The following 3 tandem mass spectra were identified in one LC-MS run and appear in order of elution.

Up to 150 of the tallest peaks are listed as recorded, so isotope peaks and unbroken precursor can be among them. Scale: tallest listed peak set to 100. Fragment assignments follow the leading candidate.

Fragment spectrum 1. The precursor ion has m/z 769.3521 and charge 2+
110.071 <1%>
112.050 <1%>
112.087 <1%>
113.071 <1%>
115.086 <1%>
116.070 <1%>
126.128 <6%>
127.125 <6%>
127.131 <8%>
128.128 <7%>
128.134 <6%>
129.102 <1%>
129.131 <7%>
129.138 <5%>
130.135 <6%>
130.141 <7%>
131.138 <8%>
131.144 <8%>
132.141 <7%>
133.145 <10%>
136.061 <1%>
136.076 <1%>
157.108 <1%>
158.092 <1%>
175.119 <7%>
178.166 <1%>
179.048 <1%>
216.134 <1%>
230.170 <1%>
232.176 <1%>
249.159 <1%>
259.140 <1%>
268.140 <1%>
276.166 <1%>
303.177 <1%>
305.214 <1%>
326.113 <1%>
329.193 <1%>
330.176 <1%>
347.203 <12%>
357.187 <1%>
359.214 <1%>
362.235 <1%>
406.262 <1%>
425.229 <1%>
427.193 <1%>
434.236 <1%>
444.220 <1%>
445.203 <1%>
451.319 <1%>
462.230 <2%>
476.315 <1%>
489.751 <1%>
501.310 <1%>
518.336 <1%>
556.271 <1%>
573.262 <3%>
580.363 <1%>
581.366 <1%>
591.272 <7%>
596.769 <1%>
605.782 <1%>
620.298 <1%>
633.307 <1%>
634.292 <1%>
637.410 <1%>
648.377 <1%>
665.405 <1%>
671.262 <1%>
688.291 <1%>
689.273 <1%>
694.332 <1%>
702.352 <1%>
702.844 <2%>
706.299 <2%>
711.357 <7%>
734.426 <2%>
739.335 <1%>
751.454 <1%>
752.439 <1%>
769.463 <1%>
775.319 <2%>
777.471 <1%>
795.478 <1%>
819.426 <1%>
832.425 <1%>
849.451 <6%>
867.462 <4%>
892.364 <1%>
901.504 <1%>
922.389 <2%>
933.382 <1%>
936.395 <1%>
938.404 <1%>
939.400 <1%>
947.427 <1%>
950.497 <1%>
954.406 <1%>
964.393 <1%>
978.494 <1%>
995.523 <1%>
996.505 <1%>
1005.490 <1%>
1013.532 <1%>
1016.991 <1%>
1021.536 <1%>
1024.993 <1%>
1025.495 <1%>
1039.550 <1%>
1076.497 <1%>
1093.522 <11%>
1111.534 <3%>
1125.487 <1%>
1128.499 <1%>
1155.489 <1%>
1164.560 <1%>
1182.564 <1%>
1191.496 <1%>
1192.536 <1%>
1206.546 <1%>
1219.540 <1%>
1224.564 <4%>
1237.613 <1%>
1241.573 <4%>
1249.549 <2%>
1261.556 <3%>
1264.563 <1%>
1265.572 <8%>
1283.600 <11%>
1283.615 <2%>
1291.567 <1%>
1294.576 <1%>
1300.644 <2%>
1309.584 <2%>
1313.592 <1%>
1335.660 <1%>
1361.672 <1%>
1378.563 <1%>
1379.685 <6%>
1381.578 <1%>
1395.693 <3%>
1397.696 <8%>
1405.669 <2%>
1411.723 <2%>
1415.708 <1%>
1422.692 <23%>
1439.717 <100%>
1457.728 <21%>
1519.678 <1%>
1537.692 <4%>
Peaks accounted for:
  175.119 y1 +R
  276.166 y2 +T
  347.203 y3 +A
  462.230 y4 +D
  591.272 y5 +E
  706.299 y6 +D
  362.235 b1 +[TMTpro]-G
  518.336 b2 +R
  665.405 b3 +F
  947.427 b5 +S[Phospho]D
  1191.496 b7 +ED
  157.108 y1-H2O
  158.092 y1-NH3
  259.140 y2-NH3
  329.193 y3-H2O
  330.176 y3-NH3
  444.220 y4-H2O
  445.203 y4-NH3
  573.262 y5-H2O
  688.291 y6-H2O
  689.273 y6-NH3
  775.319 y7-H3PO4
  922.389 y8-H3PO4
  501.310 b2-NH3
  648.377 b3-NH3
  734.426 b4-H3PO4
  849.451 b5-H3PO4
  425.229 b5-H3PO4²⁺
  978.494 b6-H3PO4
  489.751 b6-H3PO4²⁺
  1093.522 b7-H3PO4
  1164.560 b8-H3PO4
  633.307 b9-H3PO4²⁺
  637.410 a3
  1537.692 prec
  112.087 imm(R-NH3)
  305.214 cleaved tag
  126.128 tag reporter
  127.125 tag reporter
  127.131 tag reporter
  128.128 tag reporter
  128.134 tag reporter
  129.131 tag reporter
  129.138 tag reporter
  130.135 tag reporter
  130.141 tag reporter
  131.138 tag reporter
  131.144 tag reporter
  132.141 tag reporter
  133.145 tag reporter
ID: [TMTpro]-GRFS[Phospho]DEDATR - secure
Species: Rattus norvegicus

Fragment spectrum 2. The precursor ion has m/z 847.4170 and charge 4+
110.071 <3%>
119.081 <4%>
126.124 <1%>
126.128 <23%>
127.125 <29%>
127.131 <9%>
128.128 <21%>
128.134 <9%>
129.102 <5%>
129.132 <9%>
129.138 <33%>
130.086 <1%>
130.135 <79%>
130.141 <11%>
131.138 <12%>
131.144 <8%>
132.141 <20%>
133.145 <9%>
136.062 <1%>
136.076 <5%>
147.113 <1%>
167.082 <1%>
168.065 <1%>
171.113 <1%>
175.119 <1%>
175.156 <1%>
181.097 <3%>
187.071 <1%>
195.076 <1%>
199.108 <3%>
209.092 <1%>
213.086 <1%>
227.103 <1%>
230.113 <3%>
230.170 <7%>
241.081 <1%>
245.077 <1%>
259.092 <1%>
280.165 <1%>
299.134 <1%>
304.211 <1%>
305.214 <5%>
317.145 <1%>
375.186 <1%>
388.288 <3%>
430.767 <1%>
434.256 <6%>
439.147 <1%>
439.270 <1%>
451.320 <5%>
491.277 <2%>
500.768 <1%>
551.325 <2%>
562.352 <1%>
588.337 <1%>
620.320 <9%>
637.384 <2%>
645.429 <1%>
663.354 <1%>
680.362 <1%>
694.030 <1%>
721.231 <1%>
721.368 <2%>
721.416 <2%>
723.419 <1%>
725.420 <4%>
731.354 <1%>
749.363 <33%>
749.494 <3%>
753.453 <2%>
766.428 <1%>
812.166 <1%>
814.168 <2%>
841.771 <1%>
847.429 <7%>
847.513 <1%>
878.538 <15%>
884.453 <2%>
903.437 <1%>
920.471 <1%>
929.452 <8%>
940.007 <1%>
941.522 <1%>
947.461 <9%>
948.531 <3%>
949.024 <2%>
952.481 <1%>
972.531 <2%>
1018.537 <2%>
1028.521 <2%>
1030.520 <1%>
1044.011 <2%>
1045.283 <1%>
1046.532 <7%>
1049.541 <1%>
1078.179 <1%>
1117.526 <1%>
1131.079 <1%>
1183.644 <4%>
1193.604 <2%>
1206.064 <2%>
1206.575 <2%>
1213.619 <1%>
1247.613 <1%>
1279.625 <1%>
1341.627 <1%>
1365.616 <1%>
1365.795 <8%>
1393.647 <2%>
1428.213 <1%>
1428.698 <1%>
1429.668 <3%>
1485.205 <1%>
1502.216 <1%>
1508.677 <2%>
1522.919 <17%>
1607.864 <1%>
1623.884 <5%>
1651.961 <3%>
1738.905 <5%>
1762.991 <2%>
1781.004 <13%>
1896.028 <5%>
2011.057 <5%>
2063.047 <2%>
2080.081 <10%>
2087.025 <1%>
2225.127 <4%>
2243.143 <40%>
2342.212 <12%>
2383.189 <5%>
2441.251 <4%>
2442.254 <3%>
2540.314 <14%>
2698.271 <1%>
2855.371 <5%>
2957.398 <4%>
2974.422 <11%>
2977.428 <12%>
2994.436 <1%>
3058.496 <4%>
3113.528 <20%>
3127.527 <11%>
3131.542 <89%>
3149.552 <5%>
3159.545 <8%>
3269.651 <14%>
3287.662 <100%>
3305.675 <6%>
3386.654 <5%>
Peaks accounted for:
  451.320 y1 +K[TMTpro]
  304.211 y2²⁺ +R
  749.494 y4 +AA
  878.538 y5 +E
  1522.919 y8 +PK[TMTpro]D
  1651.961 y9 +E
  551.325 y9³⁺
  1781.004 y10 +E
  1896.028 y11 +D
  2011.057 y12 +D
  434.256 b1 +[TMTpro]-E
  491.277 b2 +G
  620.320 b3 +E
  749.363 b4 +E
  947.461 b6 +PT
  1046.532 b7 +V
  430.767 y5-H2O²⁺
  753.453 y8-NH3²⁺
  1762.991 y10-H2O
  940.007 y11-NH3²⁺
  2080.081 y13-H3PO4
  2243.143 y14-H3PO4
  2342.212 y15-H3PO4
  2540.314 y17-H3PO4
  1428.213 y20-H3PO4²⁺
  731.354 b4-H2O
  929.452 b6-H2O
  1028.521 b7-H2O
  1393.647 b10-H3PO4
  1508.677 b11-H3PO4
  1206.064 b16-H3PO4²⁺
  1341.627 b19-H3PO4²⁺
  721.368 a4
  1018.537 a7
  3386.654 prec
  136.076 imm(Y)
  305.214 cleaved tag
  126.124 tag reporter
  126.128 tag reporter
  127.125 tag reporter
  127.131 tag reporter
  128.128 tag reporter
  128.134 tag reporter
  129.132 tag reporter
  129.138 tag reporter
  130.135 tag reporter
  130.141 tag reporter
  131.138 tag reporter
  131.144 tag reporter
  132.141 tag reporter
  133.145 tag reporter
  1206.575 b16-H3PO4²⁺ 13C
ID: [TMTpro]-EGEEPTVYS[Phospho]DDEEPK[TMTpro]DEAARK[TMTpro] - secure
Species: Rattus norvegicus

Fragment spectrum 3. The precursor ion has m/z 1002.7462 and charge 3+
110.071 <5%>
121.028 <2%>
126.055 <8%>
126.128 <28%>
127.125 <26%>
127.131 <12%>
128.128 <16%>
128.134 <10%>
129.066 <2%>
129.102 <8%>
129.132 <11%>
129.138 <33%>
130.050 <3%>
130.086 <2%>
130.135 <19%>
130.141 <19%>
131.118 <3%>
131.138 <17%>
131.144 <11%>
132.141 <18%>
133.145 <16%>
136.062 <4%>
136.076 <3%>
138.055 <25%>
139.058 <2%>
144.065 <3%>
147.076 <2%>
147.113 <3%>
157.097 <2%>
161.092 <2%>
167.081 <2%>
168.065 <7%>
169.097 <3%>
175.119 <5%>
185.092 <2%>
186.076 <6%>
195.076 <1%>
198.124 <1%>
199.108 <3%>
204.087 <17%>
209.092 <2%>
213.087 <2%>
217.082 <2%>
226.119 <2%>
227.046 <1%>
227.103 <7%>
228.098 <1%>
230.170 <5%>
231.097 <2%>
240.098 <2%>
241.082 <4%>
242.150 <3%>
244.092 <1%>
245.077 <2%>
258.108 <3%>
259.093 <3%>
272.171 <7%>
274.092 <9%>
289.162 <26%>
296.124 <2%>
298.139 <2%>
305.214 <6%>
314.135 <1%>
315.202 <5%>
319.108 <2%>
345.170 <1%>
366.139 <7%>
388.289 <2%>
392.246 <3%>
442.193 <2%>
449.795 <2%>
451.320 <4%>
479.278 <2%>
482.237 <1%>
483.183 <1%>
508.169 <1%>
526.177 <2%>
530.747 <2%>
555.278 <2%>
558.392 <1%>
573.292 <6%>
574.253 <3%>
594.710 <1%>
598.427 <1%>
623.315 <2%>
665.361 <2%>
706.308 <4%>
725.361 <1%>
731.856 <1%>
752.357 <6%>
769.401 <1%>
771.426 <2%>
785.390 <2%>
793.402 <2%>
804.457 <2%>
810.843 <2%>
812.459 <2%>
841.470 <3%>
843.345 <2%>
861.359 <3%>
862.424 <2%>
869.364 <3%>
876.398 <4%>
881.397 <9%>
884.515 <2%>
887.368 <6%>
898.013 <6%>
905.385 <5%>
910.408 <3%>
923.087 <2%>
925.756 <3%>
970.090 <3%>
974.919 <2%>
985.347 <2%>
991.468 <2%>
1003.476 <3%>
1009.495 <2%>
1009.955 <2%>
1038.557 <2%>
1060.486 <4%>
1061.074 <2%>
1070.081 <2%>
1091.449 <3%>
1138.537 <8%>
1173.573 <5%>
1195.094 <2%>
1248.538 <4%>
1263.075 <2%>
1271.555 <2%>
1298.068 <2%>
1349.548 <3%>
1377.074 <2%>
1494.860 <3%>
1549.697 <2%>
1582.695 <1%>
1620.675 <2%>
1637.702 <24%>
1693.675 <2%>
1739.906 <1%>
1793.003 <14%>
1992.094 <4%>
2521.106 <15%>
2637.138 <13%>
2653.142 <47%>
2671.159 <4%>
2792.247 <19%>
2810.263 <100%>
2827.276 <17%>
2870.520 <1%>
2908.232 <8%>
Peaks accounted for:
  175.119 y1 +R
  289.162 y2 +N
  345.170 y5²⁺ +RED
  574.253 y9²⁺
  1248.538 y10 +T
  706.308 y11²⁺ +Y
  1637.702 y13 +PE
  392.246 b1 +[TMTpro]-S
  479.278 b2 +S
  793.402 b5 +GQE
  1620.675 y13-NH3
  810.843 y13-NH3²⁺
  910.408 y15-H3PO4²⁺
  862.424 b6-H3PO4
  991.468 b7-H3PO4
  1271.555 b9-H3PO4
  970.090 prec-H3PO4³⁺
  136.076 imm(Y)
  305.214 cleaved tag
  126.128 tag reporter
  127.125 tag reporter
  127.131 tag reporter
  128.128 tag reporter
  128.134 tag reporter
  129.132 tag reporter
  129.138 tag reporter
  130.135 tag reporter
  130.141 tag reporter
  131.138 tag reporter
  131.144 tag reporter
  132.141 tag reporter
  133.145 tag reporter
ID: [TMTpro]-SSGQES[Phospho]ES[Phospho]IPEYTAEEEREDNR - probable

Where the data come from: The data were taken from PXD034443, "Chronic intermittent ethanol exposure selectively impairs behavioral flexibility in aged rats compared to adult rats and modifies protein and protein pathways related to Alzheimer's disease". Sample: Rattus norvegicus. Recorded for this sample: material: hippocampus; time: young adult (8 weeks old at start); extract: phosphopeptide enrichment; tmt mix: ethanol gavage and water gavage rats; fraction: 3. Protease for the digest: trypsin. Acquired on Q Exactive HF.